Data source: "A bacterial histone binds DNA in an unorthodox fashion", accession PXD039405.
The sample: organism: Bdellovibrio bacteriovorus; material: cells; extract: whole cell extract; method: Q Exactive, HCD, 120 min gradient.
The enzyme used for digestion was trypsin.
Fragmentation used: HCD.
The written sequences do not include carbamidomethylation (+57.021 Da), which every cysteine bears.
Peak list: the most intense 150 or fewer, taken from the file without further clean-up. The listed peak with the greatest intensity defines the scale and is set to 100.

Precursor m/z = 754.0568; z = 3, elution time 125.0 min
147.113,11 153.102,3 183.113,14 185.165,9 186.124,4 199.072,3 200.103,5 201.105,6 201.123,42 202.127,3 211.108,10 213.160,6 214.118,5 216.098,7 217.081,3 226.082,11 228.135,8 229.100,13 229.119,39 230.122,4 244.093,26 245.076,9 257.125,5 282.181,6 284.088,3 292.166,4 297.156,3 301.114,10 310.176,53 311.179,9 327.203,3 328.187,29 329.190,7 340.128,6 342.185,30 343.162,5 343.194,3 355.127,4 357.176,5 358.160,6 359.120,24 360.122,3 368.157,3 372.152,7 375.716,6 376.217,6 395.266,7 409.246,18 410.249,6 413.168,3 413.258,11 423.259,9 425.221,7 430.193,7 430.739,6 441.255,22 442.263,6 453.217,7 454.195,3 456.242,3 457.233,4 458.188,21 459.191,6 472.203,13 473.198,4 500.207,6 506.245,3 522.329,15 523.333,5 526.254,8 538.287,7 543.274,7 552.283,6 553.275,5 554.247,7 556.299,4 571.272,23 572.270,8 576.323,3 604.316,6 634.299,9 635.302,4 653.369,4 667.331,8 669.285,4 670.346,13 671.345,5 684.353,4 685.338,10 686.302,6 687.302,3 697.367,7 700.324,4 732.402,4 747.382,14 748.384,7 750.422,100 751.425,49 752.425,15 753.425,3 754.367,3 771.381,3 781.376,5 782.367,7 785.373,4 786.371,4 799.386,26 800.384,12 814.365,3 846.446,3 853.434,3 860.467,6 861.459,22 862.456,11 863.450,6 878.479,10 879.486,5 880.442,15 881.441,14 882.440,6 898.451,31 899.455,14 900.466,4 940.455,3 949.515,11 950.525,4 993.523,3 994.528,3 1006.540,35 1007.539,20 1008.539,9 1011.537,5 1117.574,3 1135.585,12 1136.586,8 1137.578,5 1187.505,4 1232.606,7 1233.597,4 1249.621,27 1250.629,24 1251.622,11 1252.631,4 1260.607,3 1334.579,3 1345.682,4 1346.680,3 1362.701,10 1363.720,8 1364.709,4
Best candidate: EVVIDENVINEGAQPMLVYK
P(correct): 99%
Modified residues: none; Chemical formula: C100H162N24O33S; Error: +1.3 ppm; Share of listed intensity explained: 77%; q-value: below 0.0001; From protein: ATP-dependent Clp protease ATP-binding subunit ClpX (clpX, Q6MH12); Organism: Bdellovibrio bacteriovorus
Ion assignments: 147.113 (y1); 185.165 (VI-CO internal); 186.124 (NV-CO internal); 200.103 (AQ internal); 201.105 (PM-CO internal); 201.123 (a2); 202.127 (a2 isotope); 211.108 (b2-H2O); 213.160 (VI internal); 214.118 (NV internal); 216.098 (EN-CO internal); 217.081 (DE-CO internal); 226.082 (EN-H2O internal); 228.135 (IN internal); 229.100 (PM internal); 229.119 (b2); 230.122 (b2 isotope); 244.093 (EN internal); 245.076 (DE internal); 257.125 (GAQ internal); 292.166 (y2-H2O); 297.156 (AQP internal); 301.114 (NEG internal); 310.176 (y2); 311.179 (y2 isotope); 327.203 (NVI internal); 328.187 (b3); 329.190 (b3 isotope); 342.185 (PML internal); 343.162 (ENV internal); 357.176 (INE internal); 358.160 (IDE internal); 359.120 (DEN internal); 360.122 (DEN internal isotope); 372.152 (NEGA internal); 375.716 (y6++); 409.246 (y3); 410.249 (y3 isotope); 423.259 (b4-H2O); 441.255 (PMLV internal); 456.242 (ENVI internal); 457.233 (VIDE internal); 458.188 (DENV internal); 459.191 (DENV internal isotope); 472.203 (IDEN internal); 522.329 (y4); 523.333 (y4 isotope); 538.287 (b5-H2O); 556.299 (b5); 604.316 (PMLVY internal); 653.369 (y5); 667.331 (b6-H2O); 685.338 (b6); 750.422 (y6); 751.425 (y6 isotope); 752.425 (y6 2nd isotope); 753.425 (y6 3rd isotope); 781.376 (b7-H2O); 799.386 (b7); 800.384 (b7 isotope); 861.459 (y7-NH3); 862.456 (y7-NH3 isotope); 878.479 (y7); 879.486 (y7 isotope); 880.442 (b8-H2O); 881.441 (b8-H2O isotope); 882.440 (b8-H2O 2nd isotope); 898.451 (b8); 899.455 (b8 isotope); 900.466 (b8 2nd isotope); 949.515 (y8); 950.525 (y8 isotope); 993.523 (b9-H2O); 994.528 (b9-H2O isotope); 1006.540 (y9); 1007.539 (y9 isotope); 1008.539 (y9 2nd isotope); 1011.537 (b9); 1117.574 (y10-H2O); 1135.585 (y10); 1136.586 (y10 isotope); 1232.606 (y11-NH3); 1249.621 (y11); 1250.629 (y11 isotope); 1251.622 (y11 2nd isotope); 1252.631 (y11 3rd isotope); 1345.682 (y12-NH3); 1346.680 (y12-NH3 isotope); 1362.701 (y12)